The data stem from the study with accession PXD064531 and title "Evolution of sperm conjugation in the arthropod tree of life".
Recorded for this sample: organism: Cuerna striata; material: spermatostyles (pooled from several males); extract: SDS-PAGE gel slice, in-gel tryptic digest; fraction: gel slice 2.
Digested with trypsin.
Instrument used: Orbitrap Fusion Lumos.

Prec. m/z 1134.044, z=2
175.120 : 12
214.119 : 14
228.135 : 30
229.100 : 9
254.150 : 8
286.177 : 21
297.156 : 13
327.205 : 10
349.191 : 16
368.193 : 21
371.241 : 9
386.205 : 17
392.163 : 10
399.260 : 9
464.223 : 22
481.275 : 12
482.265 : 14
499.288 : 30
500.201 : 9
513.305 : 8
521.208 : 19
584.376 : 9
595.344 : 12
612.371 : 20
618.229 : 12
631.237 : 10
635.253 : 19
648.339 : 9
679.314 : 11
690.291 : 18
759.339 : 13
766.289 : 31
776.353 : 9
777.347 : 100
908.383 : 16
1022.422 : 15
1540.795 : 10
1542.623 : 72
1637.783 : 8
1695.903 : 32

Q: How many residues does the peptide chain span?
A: Length: 20 residues.

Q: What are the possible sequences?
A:
1) INVTALLPMYENMPSEN(+0.98)AMK (98%)

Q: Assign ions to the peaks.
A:
777.347	y7
1542.623	y13
766.289	internal PMYENM
228.135	b2
499.288	b5
464.223	y4
286.177	internal TAL
612.371	b6
635.253	internal PMYEN
521.208	internal PMYE
386.205	internal NVTA
908.383	y8
349.191	y3
1022.422	y9
482.265	b5-NH3
214.119	internal NV
759.339	y7-H2O
595.344	b6-NH3
481.275	b5-H2O
392.163	internal PMY
327.205	b3
631.237	internal PSEN(+0.98)AM
500.201	internal PSEN(+0.98)A
399.260	internal TALL
584.376	a6
229.100	internal PM